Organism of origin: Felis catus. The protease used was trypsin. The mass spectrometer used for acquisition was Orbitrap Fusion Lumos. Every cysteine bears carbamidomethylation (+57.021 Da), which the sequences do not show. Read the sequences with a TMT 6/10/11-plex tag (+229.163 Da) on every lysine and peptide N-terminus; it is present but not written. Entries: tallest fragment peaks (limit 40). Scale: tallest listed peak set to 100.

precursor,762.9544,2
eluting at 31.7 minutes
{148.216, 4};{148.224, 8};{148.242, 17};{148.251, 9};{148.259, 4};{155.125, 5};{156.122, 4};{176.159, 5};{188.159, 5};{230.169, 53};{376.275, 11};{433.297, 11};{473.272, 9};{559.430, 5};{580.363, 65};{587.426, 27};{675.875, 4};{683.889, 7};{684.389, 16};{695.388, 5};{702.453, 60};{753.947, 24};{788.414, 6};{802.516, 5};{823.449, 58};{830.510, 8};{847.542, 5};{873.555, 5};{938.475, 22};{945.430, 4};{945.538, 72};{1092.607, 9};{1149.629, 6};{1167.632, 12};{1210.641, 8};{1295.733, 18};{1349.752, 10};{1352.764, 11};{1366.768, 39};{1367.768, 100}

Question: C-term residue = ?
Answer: K = lysine.

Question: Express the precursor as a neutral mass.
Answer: It comes to 1523.894 Da, via (m/z − 1.00728) × 2.

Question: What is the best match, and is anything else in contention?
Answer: KDGADFGK, very high

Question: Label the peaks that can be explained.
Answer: {"230.169": "tag ion", "376.275": "y1", "433.297": "y2", "473.272": "b5²⁺", "559.430": "a1", "580.363": "y3", "587.426": "b1", "695.388": "y4", "702.453": "b2", "753.947": "precursor-H2O²⁺", "802.516": "a4", "823.449": "y6", "830.510": "b4", "938.475": "y7", "945.538": "b5", "1092.607": "b6", "1149.629": "b7"}

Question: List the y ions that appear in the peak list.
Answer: y1, y2, y3, y4, y6 and y7.

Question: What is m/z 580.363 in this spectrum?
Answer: You are looking at y3 at m/z 580.363, which corresponds to the last 3 residues (FGK), charge 1+.

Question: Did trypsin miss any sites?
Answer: No cut occurred after K1, so the count is 1.

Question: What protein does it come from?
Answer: Fructose-bisphosphate aldolase (ALDOB, A0ABI7WN22), residues 168 to 175.